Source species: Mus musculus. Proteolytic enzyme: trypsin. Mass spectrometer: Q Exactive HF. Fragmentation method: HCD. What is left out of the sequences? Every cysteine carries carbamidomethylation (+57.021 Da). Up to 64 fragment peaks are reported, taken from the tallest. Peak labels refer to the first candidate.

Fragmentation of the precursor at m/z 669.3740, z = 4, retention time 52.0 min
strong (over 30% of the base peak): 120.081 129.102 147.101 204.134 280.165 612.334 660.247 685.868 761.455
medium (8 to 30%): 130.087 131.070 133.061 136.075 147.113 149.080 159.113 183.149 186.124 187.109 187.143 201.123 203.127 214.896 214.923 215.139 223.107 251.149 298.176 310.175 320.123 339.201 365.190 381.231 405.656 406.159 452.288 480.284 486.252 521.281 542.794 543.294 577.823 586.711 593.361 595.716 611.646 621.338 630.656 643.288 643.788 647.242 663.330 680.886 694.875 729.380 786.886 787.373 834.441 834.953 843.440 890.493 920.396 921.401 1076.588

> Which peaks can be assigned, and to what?
147.113 is y1+ +K, 310.175 is y2+ +Y, 480.284 is y4+ +GI, 593.361 is y5+ +L, 761.455 is y7+ +PA, 381.231 is y7++, 890.493 is y8+ +E, 1076.588 is y10+ +SV, 365.190 is b3+ +NIH, 521.281 is b10++, 577.823 is b11++ +L, 621.338 is b12++ +S, 694.875 is b13++ +F, 129.102 is y1-H2O+, 130.087 is y1-NH3+, 612.334 is b12-H2O++, 685.868 is b13-H2O++, 834.441 is b16-H2O++, 834.953 is b16-NH3++, 280.165 is internal-PLS-H2O, 298.176 is internal-PLS, 339.201 is internal-PALG, 452.288 is internal-PALGI, 120.081 is imm F, 136.075 is imm Y

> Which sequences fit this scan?
1. NIHLAGGLHQLSFPLSVEPALGIYK | 99%

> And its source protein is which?
Pregnancy zone protein (Pzp, Q61838), residues 178 to 202 (not unique: other genes encoding it, 1).

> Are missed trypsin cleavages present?
None present.

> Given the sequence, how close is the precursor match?
From the calculated m/z, 669.3733, an error of +1.0 ppm follows.

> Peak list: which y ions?
y1, y2, y4, y5, y7, y8 and y10.